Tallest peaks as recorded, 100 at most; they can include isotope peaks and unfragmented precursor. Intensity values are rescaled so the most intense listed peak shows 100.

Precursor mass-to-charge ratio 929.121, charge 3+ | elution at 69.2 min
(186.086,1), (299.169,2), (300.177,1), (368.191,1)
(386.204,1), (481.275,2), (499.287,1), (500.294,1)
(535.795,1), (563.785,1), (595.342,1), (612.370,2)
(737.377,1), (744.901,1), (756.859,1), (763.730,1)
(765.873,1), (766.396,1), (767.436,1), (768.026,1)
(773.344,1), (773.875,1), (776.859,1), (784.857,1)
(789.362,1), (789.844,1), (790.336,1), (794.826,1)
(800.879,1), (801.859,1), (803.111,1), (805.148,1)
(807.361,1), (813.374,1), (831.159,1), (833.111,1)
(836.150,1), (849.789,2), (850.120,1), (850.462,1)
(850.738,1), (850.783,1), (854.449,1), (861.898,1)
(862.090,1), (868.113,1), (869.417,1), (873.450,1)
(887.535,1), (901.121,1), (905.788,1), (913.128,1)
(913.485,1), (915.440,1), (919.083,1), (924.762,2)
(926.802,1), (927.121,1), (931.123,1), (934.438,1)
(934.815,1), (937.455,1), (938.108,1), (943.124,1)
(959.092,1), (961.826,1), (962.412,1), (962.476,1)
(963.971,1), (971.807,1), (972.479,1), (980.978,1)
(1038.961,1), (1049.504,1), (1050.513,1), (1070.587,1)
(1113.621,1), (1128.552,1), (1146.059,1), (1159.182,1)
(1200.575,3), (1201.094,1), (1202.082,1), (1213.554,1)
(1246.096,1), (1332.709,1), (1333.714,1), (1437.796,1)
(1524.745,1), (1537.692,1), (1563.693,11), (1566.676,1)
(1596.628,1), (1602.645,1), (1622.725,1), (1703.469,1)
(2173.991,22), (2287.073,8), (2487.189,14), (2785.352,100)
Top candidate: NAISIIPENADYHNALGAALEDSGMAK, probability 60%
Assigned peaks: b_2 186.09, b_3 299.17, b_4-H2O 368.19, b_4 386.20, b_5-H2O 481.28, b_5 499.29, b_5 isotope 500.29, b_6-NH3 595.34, b_6 612.37, b_14++ 776.86, y_20++ 1038.96, y_11 1049.50, y_11 isotope 1050.51, y_23++ 1200.58, y_21 2173.99, y_22 2287.07, y_24 2487.19, precursor 2785.35

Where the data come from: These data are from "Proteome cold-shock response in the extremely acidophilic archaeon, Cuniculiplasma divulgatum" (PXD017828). Sample organism: Cuniculiplasma divulgatum. Digestion was done with trypsin.